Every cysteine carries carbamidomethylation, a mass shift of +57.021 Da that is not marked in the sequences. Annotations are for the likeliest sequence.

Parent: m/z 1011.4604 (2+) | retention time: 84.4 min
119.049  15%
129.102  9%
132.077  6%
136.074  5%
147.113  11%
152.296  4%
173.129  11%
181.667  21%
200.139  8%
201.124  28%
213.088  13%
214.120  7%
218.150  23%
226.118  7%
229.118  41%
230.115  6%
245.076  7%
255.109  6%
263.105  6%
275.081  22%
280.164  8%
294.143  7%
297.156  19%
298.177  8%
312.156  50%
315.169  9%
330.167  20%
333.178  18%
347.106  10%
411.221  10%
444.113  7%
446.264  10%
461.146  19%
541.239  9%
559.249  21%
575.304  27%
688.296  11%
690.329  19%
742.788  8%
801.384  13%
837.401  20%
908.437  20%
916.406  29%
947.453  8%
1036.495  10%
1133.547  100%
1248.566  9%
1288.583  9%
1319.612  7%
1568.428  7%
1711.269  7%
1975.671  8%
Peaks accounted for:
y1 +K	147.113
y2 +A	218.150
y3 +D	333.178
y4 +L	446.264
y5 +E	575.304
y6 +D	690.329
y7 +F	837.401
y8 +A	908.437
y10 +GA	1036.495
y11 +P	1133.547
y12 +D	1248.566
y13 +A	1319.612
b2 +VE	229.118
b3 +T	330.167
y1-H2O	129.102
y2-H2O	200.139
y3-H2O	315.169
b3-H2O	312.156
b4-H2O	411.221
a2	201.124
int DP	213.088
int VN	214.120
int PGA	226.118
int DE	245.076
int FD	263.105
int NC	275.081
int PGAA	297.156
int NCAD	461.146
int PGAAFD	559.249
Potential peptides:
#1 VETVNCADPGAAFDELDAK (confidence 99%)
Molecular formula: C85H132N22O33S; Protein match: Possible penicillin-binding protein (Rv1730c, P71988); Termini: one end was not made by the enzyme; Residues the ladder does not order: V1-E2, V4-C6, G10-A11

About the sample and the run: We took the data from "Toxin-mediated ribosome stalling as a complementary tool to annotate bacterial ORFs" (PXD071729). Taxonomy: Mycobacterium tuberculosis H37Rv. Cultures induced with anhydrotetracycline 36 h, labelled with azidohomoalanine 12 h; newly synthesized proteins captured on alkyne click-chemistry resin, on-column trypsin digestion; label-free LC-MS/MS on Orbitrap Eclipse. Enzyme used for proteolysis: trypsin. Spectra were acquired on Orbitrap Eclipse.